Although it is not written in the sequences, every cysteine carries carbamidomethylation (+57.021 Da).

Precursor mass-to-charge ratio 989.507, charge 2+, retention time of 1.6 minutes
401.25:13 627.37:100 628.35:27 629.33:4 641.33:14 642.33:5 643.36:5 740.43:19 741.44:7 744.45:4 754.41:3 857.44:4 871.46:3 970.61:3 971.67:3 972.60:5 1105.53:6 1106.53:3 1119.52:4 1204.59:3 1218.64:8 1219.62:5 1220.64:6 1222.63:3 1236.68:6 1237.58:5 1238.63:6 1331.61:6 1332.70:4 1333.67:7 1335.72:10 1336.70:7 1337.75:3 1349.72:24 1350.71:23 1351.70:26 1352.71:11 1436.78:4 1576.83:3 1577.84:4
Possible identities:
- IVE(me)LAGYLDSYIPEPER (0.35)
- none of these (0.65)
Fragment assignments:
401.25 13 y3
627.37 100 y5
628.35 27 y5 13C
629.33 4 unknown
641.33 14 unknown
642.33 5 unknown
643.36 5 unknown
740.43 19 y6
741.44 7 y6 13C
744.45 4 unknown
754.41 3 unknown
857.44 4 unknown
871.46 3 unknown
970.61 3 b9-H2O
971.67 3 unknown
972.60 5 y8-H2O
1105.53 6 y9
1106.53 3 y9 13C
1119.52 4 unknown
1204.59 3 unknown
1218.64 8 y10
1219.62 5 y10 13C
1220.64 6 b11-H2O
1222.63 3 unknown
1236.68 6 unknown
1237.58 5 unknown
1238.63 6 b11
1331.61 6 unknown
1332.70 4 unknown
1333.67 7 b12-H2O
1335.72 10 unknown
1336.70 7 unknown
1337.75 3 unknown
1349.72 24 unknown
1350.71 23 unknown
1351.70 26 b12
1352.71 11 b12 13C
1436.78 4 unknown
1576.83 3 unknown
1577.84 4 b14

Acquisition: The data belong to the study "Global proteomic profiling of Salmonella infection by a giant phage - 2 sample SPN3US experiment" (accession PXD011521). Digestion: trypsin. MS/MS acquired on LTQ Orbitrap Velos. Fragment m/z values are accurate only to about 0.5.